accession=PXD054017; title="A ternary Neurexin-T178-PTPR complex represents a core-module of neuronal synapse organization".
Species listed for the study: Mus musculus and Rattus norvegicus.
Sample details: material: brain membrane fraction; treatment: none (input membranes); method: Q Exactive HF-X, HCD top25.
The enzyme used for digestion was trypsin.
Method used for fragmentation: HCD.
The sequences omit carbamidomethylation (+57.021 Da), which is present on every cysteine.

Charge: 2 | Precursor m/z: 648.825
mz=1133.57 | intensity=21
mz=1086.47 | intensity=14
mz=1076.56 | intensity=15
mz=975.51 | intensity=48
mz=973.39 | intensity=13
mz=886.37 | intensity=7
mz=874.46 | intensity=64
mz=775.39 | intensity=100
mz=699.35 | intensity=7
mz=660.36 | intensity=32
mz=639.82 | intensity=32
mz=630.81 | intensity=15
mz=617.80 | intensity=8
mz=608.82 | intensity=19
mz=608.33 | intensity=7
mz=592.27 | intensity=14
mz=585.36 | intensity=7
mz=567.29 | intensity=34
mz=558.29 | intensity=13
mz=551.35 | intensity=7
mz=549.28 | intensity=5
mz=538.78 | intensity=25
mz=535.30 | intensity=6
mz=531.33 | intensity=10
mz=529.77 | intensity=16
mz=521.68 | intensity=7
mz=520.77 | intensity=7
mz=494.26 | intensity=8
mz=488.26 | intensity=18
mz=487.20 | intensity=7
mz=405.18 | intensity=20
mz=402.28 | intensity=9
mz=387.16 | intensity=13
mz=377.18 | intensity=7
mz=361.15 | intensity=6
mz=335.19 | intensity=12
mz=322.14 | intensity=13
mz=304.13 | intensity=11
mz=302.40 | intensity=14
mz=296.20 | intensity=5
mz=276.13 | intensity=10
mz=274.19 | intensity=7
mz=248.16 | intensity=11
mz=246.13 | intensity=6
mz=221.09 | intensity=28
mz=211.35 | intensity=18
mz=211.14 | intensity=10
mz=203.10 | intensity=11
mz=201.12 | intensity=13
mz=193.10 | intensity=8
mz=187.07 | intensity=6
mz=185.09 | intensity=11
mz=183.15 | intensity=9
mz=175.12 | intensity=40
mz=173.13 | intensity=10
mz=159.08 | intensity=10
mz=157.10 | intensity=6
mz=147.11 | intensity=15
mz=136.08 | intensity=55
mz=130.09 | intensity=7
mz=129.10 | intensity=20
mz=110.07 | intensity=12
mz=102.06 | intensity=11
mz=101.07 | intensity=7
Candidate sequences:
1) YGTTVDEEKVR | near certain
Formula: C55H89N15O21
Explained intensity: 66%
Backbone bonds with an ion: 10 of 10
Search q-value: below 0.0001
Observed mass: 1295.635 Da
Residues the ladder does not order: none
Matched peaks: 775.39 = y6 | 874.46 = y7 | 136.08 = imm. Y | 975.51 = y8 | 175.12 = y1 | 567.29 = y10++ | 639.82 = p-H2O++ | 660.36 = y5 | 221.09 = b2 | 538.78 = y9++ | 1133.57 = y10 | 405.18 = b4-H2O | 488.26 = y8++ | 529.77 = y9-H2O++ | 1076.56 = y9 | 558.29 = y10-H2O++ | 201.12 = TV internal | 322.14 = b3 | 304.13 = b3-H2O | 203.10 = TT internal | 102.06 = imm. E | 185.09 = TT-H2O internal | 173.13 = TV-CO internal | 531.33 = y4 | 159.08 = GT internal | 402.28 = y3 | 193.10 = a2 | 274.19 = y2